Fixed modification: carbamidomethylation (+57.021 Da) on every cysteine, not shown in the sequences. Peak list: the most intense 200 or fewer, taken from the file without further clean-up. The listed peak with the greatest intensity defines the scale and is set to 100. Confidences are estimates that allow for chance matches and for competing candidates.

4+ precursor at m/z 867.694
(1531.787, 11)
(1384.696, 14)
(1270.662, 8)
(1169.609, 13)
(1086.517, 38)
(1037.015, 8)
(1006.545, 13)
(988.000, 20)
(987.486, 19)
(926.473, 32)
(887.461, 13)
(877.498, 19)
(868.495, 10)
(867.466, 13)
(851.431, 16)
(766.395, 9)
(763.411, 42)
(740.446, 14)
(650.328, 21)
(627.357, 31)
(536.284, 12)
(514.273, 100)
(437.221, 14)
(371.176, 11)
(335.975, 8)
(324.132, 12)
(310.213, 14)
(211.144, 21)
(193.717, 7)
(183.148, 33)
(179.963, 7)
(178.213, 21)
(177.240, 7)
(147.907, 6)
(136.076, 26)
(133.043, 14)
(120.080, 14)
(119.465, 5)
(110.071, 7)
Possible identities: {"GHELVNIYCPIVVSNAGLFNTYEHLLPGNAR": 0.99}
Chemical formula: C156H239N43O45S; Monoisotopic mass: 3466.7456 Da; Explained intensity: 84%; Bonds covered: 19 of 30; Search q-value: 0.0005; Stretches of unproven order: G1-E3, P10-V12, S14-A16, G17-L18, P27-R31
Fragment assignments: [(514.273, "y_5"), (627.357, "y_6 +L"), (740.446, "y_7 +L"), (877.498, "y_8 +H"), (1006.545, "y_9 +E"), (1169.609, "y_10 +Y"), (1270.662, "y_11 +T"), (1384.696, "y_12 +N"), (1531.787, "y_13 +F"), (766.395, "y_13++"), (851.431, "y_15++ +GL"), (987.486, "y_18++ +SNA"), (1037.015, "y_19++ +V"), (324.132, "b_3 +GHE"), (437.221, "b_4 +L"), (536.284, "b_5 +V"), (650.328, "b_6 +N"), (763.411, "b_7 +I"), (926.473, "b_8 +Y"), (1086.517, "b_9 +C"), (183.148, "internal PI-CO"), (211.144, "internal PI"), (310.213, "internal PIV"), (371.176, "internal CPI"), (110.071, "immonium H"), (120.080, "immonium F"), (133.043, "immonium C(cam)"), (136.076, "immonium Y")]

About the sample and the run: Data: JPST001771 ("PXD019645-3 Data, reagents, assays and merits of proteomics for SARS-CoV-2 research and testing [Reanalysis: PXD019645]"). Experimental condition: material: cells. Enzymatic digestion was performed using trypsin. The instrument was Orbitrap Fusion Lumos.